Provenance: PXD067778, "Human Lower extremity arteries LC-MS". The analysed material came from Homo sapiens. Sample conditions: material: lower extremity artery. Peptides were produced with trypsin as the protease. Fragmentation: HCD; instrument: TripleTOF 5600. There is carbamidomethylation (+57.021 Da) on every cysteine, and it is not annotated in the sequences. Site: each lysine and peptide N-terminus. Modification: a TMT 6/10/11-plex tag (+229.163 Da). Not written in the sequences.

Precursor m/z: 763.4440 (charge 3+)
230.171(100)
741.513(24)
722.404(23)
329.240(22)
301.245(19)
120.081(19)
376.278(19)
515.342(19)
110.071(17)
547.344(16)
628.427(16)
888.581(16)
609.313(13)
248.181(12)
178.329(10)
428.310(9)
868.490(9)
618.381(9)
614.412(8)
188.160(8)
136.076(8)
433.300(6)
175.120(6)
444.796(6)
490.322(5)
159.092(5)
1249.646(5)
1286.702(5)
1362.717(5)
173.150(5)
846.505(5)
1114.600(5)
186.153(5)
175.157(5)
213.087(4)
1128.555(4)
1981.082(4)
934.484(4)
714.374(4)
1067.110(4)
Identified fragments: 376.278 [y(1) +K] | 433.300 [y(2) +G] | 547.344 [y(3) +N] | 846.505 [y(5) +WL] | 329.240 [b(1) +V] | 428.310 [b(2) +V] | 515.342 [b(3) +S] | 614.412 [b(4) +V] | 301.245 [a(1)] | 110.071 [Imm-H] | 159.092 [Imm-W] | 230.171 [cleaved tag]
Peptide call: VVSVLTVLHQDWLNGK plus a sodium ion in place of a proton (+21.982 Da), site not determined, probable, 90%
Observed mass: 2287.310 Da